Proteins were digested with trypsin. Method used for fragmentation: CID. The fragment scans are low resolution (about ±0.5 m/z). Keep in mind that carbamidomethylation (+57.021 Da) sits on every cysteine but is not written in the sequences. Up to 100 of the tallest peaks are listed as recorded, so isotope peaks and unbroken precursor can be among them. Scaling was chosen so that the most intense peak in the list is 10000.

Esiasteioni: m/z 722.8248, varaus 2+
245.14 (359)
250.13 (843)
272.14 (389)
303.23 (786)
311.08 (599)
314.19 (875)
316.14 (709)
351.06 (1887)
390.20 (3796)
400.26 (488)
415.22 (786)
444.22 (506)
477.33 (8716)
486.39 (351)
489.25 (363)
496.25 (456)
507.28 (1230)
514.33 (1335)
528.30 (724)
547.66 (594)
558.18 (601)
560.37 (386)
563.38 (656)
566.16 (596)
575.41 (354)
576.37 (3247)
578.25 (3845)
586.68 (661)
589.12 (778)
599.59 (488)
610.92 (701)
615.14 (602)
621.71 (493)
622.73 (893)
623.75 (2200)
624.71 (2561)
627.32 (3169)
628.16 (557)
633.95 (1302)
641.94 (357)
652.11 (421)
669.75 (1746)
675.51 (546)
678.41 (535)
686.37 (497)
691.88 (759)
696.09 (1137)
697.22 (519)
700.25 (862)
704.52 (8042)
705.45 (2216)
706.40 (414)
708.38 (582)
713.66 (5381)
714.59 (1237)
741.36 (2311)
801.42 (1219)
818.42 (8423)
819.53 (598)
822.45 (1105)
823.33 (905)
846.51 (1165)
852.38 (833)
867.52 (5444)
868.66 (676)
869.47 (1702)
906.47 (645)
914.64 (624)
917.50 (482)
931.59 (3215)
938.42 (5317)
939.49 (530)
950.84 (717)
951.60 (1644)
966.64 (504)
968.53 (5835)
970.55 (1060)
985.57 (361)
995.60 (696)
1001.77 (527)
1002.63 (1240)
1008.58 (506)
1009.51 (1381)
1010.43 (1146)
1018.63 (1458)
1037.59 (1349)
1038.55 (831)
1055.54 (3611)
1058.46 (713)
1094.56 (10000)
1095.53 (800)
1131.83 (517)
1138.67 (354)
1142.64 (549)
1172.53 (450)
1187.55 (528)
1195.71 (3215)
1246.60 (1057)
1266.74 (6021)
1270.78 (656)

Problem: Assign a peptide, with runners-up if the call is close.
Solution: KEEGPYYAGVTAC
Confidence in the match: firm, 99%

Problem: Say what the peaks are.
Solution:
y2 250.13
y3 351.06
b4 444.22
y5 507.28
y6-H2O 560.37
y6 578.25
b12(2+) 633.95
b6-H2O 686.37
b6 704.52
b6 isotope 705.45
p-H2O(2+) 713.66
y7 741.36
b7 867.52
b7 isotope 868.66
b8 938.42
b8 isotope 939.49
b9 995.60
y10 1058.46
b10 1094.56
b10 isotope 1095.53
y11 1187.55
b11 1195.71
b12 1266.74

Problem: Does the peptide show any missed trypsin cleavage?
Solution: Total missed: 1 (after K1).

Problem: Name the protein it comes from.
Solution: Uncharacterized protein YwhD (ywhD, P70996), residues 89 to 101.

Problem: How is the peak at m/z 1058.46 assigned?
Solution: Identity of m/z 1058.46: y10 - the last 10 residues (GPYYAGVTAC), charge 1+.

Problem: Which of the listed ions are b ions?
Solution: b4, b6, b7, b8, b9, b10, b11 and b12.